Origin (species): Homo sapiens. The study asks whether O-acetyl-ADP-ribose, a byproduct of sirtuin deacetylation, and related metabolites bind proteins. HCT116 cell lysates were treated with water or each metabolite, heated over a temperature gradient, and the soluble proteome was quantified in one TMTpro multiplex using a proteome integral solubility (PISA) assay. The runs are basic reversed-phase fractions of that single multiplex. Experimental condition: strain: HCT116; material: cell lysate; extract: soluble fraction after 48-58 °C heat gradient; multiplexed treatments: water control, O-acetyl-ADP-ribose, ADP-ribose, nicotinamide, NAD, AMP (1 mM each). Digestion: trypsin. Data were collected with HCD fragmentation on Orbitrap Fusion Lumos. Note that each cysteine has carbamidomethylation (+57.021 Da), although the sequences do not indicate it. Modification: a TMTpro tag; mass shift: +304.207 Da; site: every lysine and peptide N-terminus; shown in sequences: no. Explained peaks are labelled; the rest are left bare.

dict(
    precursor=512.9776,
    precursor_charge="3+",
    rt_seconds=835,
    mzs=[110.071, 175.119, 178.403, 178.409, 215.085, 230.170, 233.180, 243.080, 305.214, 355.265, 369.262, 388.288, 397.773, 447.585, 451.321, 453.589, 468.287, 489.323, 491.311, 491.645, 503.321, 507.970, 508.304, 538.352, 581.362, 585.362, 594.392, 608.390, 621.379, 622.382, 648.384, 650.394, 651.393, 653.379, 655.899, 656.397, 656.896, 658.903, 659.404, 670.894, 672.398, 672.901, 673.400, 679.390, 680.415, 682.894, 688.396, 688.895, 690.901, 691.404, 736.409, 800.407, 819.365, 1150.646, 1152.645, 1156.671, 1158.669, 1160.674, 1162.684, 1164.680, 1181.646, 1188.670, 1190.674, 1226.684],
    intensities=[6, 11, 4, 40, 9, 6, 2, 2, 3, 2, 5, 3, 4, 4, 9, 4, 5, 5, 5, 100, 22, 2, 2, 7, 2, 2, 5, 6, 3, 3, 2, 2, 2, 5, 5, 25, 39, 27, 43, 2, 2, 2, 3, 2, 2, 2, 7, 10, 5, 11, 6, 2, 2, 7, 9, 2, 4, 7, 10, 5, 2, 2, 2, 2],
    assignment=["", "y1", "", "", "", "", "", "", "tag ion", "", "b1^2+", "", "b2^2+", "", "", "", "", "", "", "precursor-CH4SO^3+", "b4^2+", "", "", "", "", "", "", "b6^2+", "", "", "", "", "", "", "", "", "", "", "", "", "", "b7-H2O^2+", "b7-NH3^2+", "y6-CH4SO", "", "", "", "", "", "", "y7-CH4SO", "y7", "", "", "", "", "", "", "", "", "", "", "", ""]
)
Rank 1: KGPNPLM[Oxidation]R 90%
PTMs: oxidation on M7
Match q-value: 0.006
Protein match: 6-phosphofructo-2-kinase/fructose-2,6-bisphosphatase 3 (PFKFB3, Q16875)
Protein positions: 451-458
Protein's organism: Homo sapiens
Neutral mass: 1535.911 Da